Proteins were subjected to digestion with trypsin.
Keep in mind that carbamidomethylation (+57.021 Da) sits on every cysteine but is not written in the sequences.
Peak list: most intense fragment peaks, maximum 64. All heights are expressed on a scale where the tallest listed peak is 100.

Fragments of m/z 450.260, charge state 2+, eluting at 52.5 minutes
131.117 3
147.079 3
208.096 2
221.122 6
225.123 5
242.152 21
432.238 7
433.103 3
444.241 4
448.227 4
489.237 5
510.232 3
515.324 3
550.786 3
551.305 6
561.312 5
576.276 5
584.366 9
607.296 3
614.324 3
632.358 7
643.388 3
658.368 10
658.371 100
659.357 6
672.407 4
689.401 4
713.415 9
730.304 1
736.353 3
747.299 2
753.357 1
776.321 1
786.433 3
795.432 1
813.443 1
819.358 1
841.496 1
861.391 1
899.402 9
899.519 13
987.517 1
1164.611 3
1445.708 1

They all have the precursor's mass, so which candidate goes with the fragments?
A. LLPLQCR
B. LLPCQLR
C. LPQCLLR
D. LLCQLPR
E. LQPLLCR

Option E. Count the b and y ions that match: 1 for A, 1 for B, 2 for C, 1 for D and 5 for E.

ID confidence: 95%
Assignments:
mz,ion
225.123,b2-NH3+
242.152,b2+
448.227,y3+
561.312,y4+
658.371,y5+
786.433,y6+
899.519,precursor+